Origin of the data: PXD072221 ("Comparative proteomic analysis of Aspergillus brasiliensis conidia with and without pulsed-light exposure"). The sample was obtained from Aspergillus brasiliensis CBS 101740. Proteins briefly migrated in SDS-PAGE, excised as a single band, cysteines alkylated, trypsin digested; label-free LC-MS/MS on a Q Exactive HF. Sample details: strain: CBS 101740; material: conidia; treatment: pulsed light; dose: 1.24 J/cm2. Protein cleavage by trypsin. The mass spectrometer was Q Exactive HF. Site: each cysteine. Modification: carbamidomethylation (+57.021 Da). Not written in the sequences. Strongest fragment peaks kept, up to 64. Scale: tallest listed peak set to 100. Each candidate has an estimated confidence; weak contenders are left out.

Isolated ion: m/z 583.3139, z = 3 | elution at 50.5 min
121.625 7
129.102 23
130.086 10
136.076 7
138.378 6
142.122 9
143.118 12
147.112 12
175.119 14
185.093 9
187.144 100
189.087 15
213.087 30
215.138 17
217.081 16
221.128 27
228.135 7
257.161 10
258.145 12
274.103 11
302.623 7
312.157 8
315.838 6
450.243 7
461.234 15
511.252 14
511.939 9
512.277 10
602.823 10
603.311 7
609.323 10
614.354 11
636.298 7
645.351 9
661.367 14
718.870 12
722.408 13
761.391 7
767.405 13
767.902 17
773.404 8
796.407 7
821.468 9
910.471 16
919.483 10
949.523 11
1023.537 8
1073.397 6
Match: TIPDVQAIHQALGEQK (prob. 99%)
Modified residues: none; Intensity explained: 63%; Cleavages seen: 9 of 15; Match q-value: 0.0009; Neutral mass: 1746.920 Da; Order taken from the database: T1-I2, V5-A7, A11-L12, G13-Q15
Fragment matches: 129.102 = y1-H2O | 130.086 = y1-NH3 | 147.112 = y1 | 185.093 = internal PD-CO | 187.144 = a2 | 213.087 = internal PD | 215.138 = b2 | 228.135 = internal VQ | 257.161 = y2-H2O | 258.145 = y2-NH3 | 312.157 = internal PDV | 450.243 = internal QAIH | 461.234 = y4 | 511.252 = internal PDVQA | 511.939 = y14+++ | 512.277 = y9++ | 602.823 = y11-H2O++ | 603.311 = y11-NH3++ | 645.351 = y6 | 661.367 = y12++ | 718.870 = y13++ | 767.405 = y14++ | 767.902 = y14++ isotope | 773.404 = y7 | 910.471 = y8